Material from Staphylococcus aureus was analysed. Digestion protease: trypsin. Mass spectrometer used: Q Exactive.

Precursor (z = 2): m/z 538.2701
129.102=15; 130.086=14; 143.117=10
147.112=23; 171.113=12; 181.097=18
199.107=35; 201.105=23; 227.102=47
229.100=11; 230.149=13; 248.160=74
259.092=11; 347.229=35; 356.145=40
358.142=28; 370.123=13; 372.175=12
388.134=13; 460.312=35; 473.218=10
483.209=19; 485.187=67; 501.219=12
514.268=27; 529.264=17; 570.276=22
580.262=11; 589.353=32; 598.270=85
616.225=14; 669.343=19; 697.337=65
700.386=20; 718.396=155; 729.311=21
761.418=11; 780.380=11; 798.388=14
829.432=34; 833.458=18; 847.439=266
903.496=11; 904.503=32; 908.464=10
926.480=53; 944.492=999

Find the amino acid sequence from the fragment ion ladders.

The neutral mass calculated from the precursor m/z 538.2701 and charge 2+ is 1074.526 Da.

Beginning at water plus a proton (19.018), read the y ions from the C-terminus:
y1 147.112: +128.094 = K
y2 248.160: +101.048 = T
y3 347.229: +99.069 = V
y4 460.312: +113.083 = L/I
y5 589.353: +129.041 = E
y6 718.396: +129.043 = E
y7 847.439: +129.043 = E
y8 944.492: +97.053 = P
Going from the last y ion to the whole peptide (MH+): 131.04 = M

The b ladder begins at 1.007 (a proton) and is read from the N-terminus:
b2 229.100: +228.093 = tentatively D + L/I, or E + V, or M + P, or N + N, order unknown
b3 358.142: +129.042 = E
b5 616.225: +258.083 = a mass that would fit E + E
b6 729.311: +113.086 = L/I
Last b -> MH+ - H2O (whole peptide): 328.21 = a gap of unknown composition

Matched to MPEEELVTK, 1074.527 Da calc. Note that the steps do not separate L from I.

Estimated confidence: 99%
Ions assigned:
y1 147.112
y2 248.160
y3 347.229
y4 460.312
y5 589.353
y6 718.396
y7 847.439
y8 944.492
b2 229.100
b3 358.142
b5 616.225
b6 729.311
y1-18 129.102
y1-17 130.086
y2-18 230.149
y6-18 700.386
y7-18 829.432
y8-18 926.480
a2 201.105
p-18^2 529.264
int PE-28 199.107
int PE 227.102
int EE 259.092
int PEE 356.145
int EEE-18 370.123
int EEL 372.175
int EEE 388.134
int PEEE 485.187
int EEEL 501.219
int PEEEL 598.270
int PEEELV 697.337